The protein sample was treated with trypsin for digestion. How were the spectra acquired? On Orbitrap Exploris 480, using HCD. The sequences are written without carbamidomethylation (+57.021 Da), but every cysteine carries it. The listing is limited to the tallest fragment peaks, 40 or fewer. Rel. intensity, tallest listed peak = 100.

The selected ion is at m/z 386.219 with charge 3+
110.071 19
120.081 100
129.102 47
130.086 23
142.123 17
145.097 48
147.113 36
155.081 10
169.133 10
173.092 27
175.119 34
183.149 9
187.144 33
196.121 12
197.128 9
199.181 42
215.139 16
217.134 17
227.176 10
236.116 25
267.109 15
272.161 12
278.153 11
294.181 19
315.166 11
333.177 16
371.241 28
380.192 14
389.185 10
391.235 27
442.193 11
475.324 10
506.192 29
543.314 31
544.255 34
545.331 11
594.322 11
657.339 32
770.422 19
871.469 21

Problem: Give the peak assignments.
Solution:
Imm-H: 110.071
y1-H2O: 129.102
y1-NH3: 130.086
y1: 147.113
a2: 187.144
b2-H2O: 197.128
b2: 215.139
y2: 278.153
internal-LHE: 380.192
y3-H2O: 389.185
y4: 544.255
y5: 657.339
y6: 770.422
y7: 871.469

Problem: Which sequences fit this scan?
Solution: LTATLLHEMK
Conf.: 99%

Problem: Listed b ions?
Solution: b2.

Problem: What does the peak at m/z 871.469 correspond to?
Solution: It is y7 at m/z 871.469: the last 7 residues (TLLHEMK), charge 1+.

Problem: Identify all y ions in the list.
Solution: y1, y2, y4, y5, y6 and y7.